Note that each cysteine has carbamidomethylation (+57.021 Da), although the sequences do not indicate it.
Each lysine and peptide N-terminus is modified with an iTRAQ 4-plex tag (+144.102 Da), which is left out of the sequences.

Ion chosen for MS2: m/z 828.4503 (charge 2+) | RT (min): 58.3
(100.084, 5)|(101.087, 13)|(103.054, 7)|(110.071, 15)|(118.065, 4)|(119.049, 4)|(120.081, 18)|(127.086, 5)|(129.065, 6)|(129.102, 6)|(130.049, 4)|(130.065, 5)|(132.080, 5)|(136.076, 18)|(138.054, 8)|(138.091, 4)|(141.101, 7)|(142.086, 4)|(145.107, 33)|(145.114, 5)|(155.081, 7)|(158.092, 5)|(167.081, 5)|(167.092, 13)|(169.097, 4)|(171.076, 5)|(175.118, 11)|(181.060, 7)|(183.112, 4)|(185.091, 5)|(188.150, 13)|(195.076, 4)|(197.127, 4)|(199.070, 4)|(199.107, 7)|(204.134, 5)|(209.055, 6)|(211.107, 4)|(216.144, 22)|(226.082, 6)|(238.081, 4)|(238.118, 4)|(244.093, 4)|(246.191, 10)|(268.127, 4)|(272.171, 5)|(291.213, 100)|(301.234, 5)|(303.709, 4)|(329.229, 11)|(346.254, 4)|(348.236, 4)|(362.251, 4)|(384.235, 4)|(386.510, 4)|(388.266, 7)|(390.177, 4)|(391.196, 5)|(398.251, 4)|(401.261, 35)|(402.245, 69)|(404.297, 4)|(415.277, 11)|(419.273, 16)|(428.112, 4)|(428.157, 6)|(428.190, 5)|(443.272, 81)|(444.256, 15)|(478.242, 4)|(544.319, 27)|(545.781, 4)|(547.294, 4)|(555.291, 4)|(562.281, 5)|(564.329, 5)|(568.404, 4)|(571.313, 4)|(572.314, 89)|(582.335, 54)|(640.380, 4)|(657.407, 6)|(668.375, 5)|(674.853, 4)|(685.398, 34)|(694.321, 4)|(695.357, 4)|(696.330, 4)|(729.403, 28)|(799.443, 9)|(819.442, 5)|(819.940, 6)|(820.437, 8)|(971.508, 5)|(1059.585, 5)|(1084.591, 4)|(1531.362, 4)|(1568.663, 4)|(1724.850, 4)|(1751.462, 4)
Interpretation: ALNEINQFYQK [99%]
Modifications: only the fixed ones | Molecular formula: C70[13C]6H118N18[15N]2O21 | Mass error: -3.7 ppm | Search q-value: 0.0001
What each peak is: [(291.213, "y1"), (419.273, "y2"), (582.335, "y3"), (729.403, "y4"), (971.508, "y6"), (1084.591, "y7"), (216.144, "b1"), (329.229, "b2"), (443.272, "b3"), (572.314, "b4"), (685.398, "b5"), (799.443, "b6"), (401.261, "y2-H2O"), (402.245, "y2-NH3"), (564.329, "y3-H2O"), (555.291, "b4-NH3"), (668.375, "b5-NH3"), (188.150, "a1"), (301.234, "a2"), (415.277, "a3"), (544.319, "a4"), (657.407, "a5"), (819.442, "precursor-H2O(2+)"), (819.940, "precursor-NH3(2+)"), (226.082, "internal-NE-H2O"), (244.093, "internal-NE"), (390.177, "internal-NQF"), (120.081, "immonium F"), (136.076, "immonium Y"), (145.107, "tag ion"), (820.437, "precursor-NH3(2+) isotope")]

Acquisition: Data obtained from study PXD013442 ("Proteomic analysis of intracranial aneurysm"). The sample comes from Homo sapiens. Sample conditions: material: brain vessel tissue; groups in itraq mix: control and three intracranial aneurysm subgroups (pooled). Proteins were subjected to digestion with trypsin. The instrument in this experiment was LTQ Orbitrap; ions were fragmented by HCD.